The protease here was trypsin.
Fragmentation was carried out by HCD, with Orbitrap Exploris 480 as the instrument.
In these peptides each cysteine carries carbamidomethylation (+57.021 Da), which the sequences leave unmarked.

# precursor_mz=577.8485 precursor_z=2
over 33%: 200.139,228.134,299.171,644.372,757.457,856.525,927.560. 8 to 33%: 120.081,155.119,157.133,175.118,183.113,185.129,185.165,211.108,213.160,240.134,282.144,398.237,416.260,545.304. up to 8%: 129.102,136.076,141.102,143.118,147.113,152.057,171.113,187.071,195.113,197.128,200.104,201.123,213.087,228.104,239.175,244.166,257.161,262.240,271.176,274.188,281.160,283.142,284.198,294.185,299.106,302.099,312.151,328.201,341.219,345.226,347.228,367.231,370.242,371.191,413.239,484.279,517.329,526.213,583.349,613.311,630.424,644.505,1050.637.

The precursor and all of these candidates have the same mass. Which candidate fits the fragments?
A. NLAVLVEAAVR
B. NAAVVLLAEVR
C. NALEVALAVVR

Pick A, NLAVLVEAAVR.

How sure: almost certain, 99%
Peak identities:
175.118	y_1
274.188	y_2
345.226	y_3
416.260	y_4
545.304	y_5
644.372	y_6
757.457	y_7
856.525	y_8
927.560	y_9
228.134	b_2
299.171	b_3
398.237	b_4
257.161	y_2-17
328.201	y_3-17
211.108	b_2-17
281.160	b_3-18
282.144	b_3-17
200.139	a_2
271.176	a_3
370.242	a_4
143.118	int(AV-28)
157.133	int(LA-28)
171.113	int(AV)
185.129	int(LA)
185.165	int(VL-28)
213.160	int(VL)
284.198	int(LAV)
371.191	int(VEAA)
413.239	int(LVEA)